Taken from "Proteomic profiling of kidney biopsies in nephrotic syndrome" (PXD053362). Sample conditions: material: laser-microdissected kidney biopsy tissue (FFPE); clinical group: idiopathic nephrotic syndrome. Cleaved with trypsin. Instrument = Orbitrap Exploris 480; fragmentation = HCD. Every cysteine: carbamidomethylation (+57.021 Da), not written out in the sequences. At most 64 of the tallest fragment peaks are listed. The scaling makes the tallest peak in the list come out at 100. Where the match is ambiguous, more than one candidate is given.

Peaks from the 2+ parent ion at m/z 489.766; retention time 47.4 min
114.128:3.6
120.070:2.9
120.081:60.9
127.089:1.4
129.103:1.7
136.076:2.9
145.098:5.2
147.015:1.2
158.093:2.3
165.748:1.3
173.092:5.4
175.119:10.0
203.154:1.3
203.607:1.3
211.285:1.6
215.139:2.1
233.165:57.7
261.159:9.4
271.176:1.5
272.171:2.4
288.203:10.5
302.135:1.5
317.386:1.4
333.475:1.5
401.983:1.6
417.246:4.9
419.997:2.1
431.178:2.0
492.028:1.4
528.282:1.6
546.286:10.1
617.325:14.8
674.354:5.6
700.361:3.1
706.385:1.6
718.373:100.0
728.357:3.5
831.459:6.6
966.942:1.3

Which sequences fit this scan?
FITAEELR [99%]

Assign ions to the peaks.
y6 718.373
imm F 120.081
a2 233.165
y5 617.325
y2 288.203
y4 546.286
y1 175.119
b2 261.159
y7 831.459
int TA 173.092
int TA-CO 145.098
y3 417.246
y6-H2O 700.361
y1-NH3 158.093
int IT 215.139
int TAEE 431.178
y4-H2O 528.282
int TAE 302.135
y2-NH3 271.176

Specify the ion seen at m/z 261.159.
The peak at m/z 261.159 is b2: the first 2 residues (FI), charge 1+.

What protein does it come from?
Alpha-actinin-4 (ACTN4, O43707), residues 861 to 868.

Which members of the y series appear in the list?
y1, y2, y3, y4, y5, y6 and y7.

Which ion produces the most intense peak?
m/z 718.373 represents y6, namely the last 6 residues (TAEELR), charge 1+.